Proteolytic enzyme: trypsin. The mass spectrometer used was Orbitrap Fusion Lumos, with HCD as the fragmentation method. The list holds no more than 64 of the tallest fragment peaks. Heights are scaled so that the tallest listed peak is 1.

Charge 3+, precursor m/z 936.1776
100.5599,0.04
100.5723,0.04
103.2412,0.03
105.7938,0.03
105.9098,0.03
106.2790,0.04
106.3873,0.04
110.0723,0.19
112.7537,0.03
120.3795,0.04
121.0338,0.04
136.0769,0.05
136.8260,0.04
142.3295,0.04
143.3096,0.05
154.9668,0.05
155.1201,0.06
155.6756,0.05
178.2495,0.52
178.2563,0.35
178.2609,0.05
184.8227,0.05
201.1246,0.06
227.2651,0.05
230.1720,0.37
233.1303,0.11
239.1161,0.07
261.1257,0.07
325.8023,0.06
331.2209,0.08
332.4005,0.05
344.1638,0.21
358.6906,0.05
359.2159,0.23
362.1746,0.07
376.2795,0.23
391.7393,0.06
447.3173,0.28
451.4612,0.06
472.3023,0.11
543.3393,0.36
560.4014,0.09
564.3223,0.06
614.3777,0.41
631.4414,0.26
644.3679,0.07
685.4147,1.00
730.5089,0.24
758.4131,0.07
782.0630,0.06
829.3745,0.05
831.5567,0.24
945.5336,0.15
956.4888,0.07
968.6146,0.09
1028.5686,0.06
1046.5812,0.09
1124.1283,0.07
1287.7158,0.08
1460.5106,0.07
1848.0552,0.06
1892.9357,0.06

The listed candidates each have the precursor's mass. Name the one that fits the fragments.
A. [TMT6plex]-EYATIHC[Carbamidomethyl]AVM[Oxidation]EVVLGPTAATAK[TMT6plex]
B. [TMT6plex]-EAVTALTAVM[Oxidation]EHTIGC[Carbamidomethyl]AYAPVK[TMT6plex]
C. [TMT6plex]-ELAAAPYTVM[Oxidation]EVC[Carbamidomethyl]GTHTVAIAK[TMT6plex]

Pick C, [TMT6plex]-ELAAAPYTVM[Oxidation]EVC[Carbamidomethyl]GTHTVAIAK[TMT6plex].

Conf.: 99%
Fragment ions:
m/z 376.2795: y1+
m/z 447.3173: y2+
m/z 560.4014: y3+
m/z 631.4414: y4+
m/z 730.5089: y5+
m/z 831.5567: y6+
m/z 968.6146: y7+
m/z 359.2159: b1+
m/z 472.3023: b2+
m/z 543.3393: b3+
m/z 614.3777: b4+
m/z 685.4147: b5+
m/z 945.5336: b7+
m/z 1046.5812: b8+
m/z 1028.5686: b8-H2O+
m/z 331.2209: a1+
m/z 201.1246: int(TV)
m/z 233.1303: int(PY-CO)
m/z 239.1161: int(TH)
m/z 261.1257: int(PY)
m/z 344.1638: int(PYT-H2O)
m/z 362.1746: int(PYT)
m/z 110.0723: Imm-H
m/z 136.0769: Imm-Y
m/z 230.1720: tag ion